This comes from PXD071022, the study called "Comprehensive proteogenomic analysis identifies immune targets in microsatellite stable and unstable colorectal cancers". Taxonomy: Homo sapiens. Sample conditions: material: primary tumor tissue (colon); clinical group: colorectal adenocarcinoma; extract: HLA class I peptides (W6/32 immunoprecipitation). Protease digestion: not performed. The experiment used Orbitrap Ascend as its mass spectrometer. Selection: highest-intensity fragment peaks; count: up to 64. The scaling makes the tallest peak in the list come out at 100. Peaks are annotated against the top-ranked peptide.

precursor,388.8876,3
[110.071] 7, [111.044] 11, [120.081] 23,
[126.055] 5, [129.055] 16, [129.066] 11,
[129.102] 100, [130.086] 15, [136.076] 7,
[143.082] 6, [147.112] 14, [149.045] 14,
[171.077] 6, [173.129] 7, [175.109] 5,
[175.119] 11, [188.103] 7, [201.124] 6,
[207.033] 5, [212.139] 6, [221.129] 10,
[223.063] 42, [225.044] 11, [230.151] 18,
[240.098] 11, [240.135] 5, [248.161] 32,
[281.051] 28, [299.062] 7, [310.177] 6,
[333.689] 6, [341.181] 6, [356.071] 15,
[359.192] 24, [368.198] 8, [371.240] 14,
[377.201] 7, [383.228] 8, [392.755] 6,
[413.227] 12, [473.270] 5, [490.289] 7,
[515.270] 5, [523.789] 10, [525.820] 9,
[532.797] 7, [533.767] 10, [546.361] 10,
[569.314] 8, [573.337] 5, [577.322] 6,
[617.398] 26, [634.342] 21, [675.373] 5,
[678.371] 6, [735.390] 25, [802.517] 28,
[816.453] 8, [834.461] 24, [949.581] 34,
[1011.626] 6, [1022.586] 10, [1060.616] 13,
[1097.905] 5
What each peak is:
y1 +K 147.112
y2 +T 248.161
y3 +E 377.201
y4 +L 490.289
y5 +S 577.322
y6 +G 634.342
y7 +T 735.390
y7++ 368.198
y8 +V 834.461
b7 675.373
y1-H2O 129.102
y1-NH3 130.086
y2-H2O 230.151
y3-H2O 359.192
y8-H2O 816.453
y9-NH3++ 473.270
y10-NH3++ 523.789
a2 175.109
What it could be: {"TTKVTGSLETK": "99%"}
PTMs: none | Elemental formula: C49H89N13O19 | Theoretical neutral mass: 1163.6398 Da | Explained intensity: 40% | Cleavages seen: 8 of 10 | Precursor neutral mass: 1163.641 Da
Probably co-isolated: NTFGKAGIKTK, 3+, precursor 388.90. Ions: y5 546.361, y6 617.398, y8 802.517, y9 949.581